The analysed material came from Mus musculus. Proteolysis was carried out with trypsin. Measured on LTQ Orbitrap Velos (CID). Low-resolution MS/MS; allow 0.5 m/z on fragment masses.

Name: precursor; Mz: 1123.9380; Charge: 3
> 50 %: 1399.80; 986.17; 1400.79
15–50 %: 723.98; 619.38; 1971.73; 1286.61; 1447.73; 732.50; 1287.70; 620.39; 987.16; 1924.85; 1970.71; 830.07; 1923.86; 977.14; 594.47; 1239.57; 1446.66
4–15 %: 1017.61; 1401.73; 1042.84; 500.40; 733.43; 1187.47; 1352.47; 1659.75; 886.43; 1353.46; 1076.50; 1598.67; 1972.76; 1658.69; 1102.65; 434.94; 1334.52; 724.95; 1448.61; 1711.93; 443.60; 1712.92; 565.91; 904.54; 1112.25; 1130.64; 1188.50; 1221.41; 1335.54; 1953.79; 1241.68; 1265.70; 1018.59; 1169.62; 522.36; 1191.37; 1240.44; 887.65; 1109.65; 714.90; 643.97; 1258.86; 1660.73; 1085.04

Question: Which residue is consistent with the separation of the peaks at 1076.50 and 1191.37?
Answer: Subtraction gives 114.87, which matches the residue mass of aspartate (D) (115.03).

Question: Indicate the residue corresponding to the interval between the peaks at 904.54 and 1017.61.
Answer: The gap comes to 113.07. The residue that fits is leucine or isoleucine (L/I), residue mass 113.08.

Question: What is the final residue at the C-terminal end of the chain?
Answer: R, arginine.

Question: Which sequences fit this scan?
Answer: [TMT6plex]-GTSLQSTILGVIPNTPDPASDTQDLPPLHR, probability 99%

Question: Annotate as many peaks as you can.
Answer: 522.36 = y4, 565.91 = b9++, 594.47 = b10++, 619.38 = y5, 620.39 = y5 iso1, 643.97 = b11++, 723.98 = y13++, 732.50 = y6, 733.43 = y6 iso1, 830.07 = y15++, 886.43 = b7-H2O, 904.54 = b7, 977.14 = y18-H2O++, 986.17 = y18++, 1017.61 = b8, 1018.59 = b8 iso1, 1042.84 = y19++, 1076.50 = y9, 1102.65 = a9, 1130.64 = b9, 1169.62 = b10-H2O, 1187.47 = b10, 1188.50 = b10 iso1, 1191.37 = y10, 1286.61 = b11, 1287.70 = b11 iso1, 1399.80 = b12, 1400.79 = b12 iso1, 1446.66 = y13, 1598.67 = b29++, 1658.69 = y15, 1659.75 = y15 iso1, 1711.93 = b15, 1712.92 = b15 iso1, 1923.86 = b17, 1924.85 = b17 iso1, 1953.79 = y18-NH3, 1970.71 = y18

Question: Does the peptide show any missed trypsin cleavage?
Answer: No, none.

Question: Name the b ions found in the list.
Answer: b7, b8, b9, b10, b11, b12, b15, b17 and b29.

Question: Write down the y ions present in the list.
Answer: y4, y5, y6, y9, y10, y13, y15, y18 and y19.